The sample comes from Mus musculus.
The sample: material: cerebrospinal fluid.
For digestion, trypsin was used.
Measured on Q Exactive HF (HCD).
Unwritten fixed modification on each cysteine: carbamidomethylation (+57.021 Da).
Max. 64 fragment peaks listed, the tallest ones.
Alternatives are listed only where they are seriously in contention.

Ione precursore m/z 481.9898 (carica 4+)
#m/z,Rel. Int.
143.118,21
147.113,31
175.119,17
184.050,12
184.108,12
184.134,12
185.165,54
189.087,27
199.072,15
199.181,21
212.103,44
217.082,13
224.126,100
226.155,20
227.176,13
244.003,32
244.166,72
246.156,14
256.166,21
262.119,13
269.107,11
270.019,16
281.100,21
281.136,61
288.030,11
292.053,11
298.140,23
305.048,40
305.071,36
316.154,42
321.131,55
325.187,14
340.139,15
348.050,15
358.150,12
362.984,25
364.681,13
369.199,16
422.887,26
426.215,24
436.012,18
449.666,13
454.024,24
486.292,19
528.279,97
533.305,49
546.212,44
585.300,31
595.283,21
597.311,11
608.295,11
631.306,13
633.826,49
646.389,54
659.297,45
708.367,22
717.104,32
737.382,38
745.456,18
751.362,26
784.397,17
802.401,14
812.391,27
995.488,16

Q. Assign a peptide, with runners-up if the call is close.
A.
1. GYHMGLPNPRPGMCLPK (99%)

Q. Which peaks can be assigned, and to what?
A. 528.279 y9²⁺ | 244.166 y2 | 633.826 y11²⁺ | 659.297 b6 | 546.212 b5 | 316.154 y5-NH3²⁺ | 147.113 y1 | 585.300 y10²⁺ | 422.887 y11³⁺ | 226.155 y2-H2O | 784.397 y14²⁺ | 340.139 b3-H2O | 802.401 y7 | 325.187 internal LPN | 631.306 a6 | 358.150 b3